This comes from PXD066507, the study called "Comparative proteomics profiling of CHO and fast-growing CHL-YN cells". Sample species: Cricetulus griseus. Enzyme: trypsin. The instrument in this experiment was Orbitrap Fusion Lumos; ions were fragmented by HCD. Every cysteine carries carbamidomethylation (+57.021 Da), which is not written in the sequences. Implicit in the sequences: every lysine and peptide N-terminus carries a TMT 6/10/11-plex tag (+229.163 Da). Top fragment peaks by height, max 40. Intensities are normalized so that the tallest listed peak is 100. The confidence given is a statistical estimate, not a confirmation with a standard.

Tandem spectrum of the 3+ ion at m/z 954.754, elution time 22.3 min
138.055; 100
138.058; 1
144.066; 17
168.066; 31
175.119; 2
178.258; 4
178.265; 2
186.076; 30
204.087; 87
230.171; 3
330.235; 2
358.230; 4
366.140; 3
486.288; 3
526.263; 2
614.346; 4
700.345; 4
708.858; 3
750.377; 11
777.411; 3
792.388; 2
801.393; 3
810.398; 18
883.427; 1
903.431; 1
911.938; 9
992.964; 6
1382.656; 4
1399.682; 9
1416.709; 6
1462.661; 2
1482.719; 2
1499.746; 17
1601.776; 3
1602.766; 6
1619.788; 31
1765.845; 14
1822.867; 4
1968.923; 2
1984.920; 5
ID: QQQYN(HexNAc4Hex3Fuc1)STYR as its M+1 isotope
ID confidence: 90%
Modifications: an N-glycan of composition HexNAc4Hex3Fuc1 on N5
Monoisotopic mass: 2860.2335 Da
Bond coverage: 6 of 8
Precursor neutral mass: 2861.240 Da (M+1 peak)
Order not fixed by the main ion series: S6-Y8
Ion assignments: ox HexNAc fragment = 138.06, ox HexNAc fragment = 144.07, ox HexNAc-2H2O = 168.07, y1 = 175.12, ox HexNAc-H2O = 186.08, ox HexNAc = 204.09, intact tag = 230.17, a1 = 330.24, b1 = 358.23, ox HexHexNAc = 366.14, b2 = 486.29, y4 = 526.26, b3 = 614.35, Y0²⁺ = 708.86, b4 = 777.41, Y1²⁺ = 810.40, Y1+Fuc²⁺ = 883.43, Y2²⁺ = 911.94, Y3²⁺ = 992.96, Y0 = 1416.71, Y1 = 1619.79, Y1+Fuc = 1765.85, Y2 = 1822.87, Y2+Fuc = 1968.92, Y3 = 1984.92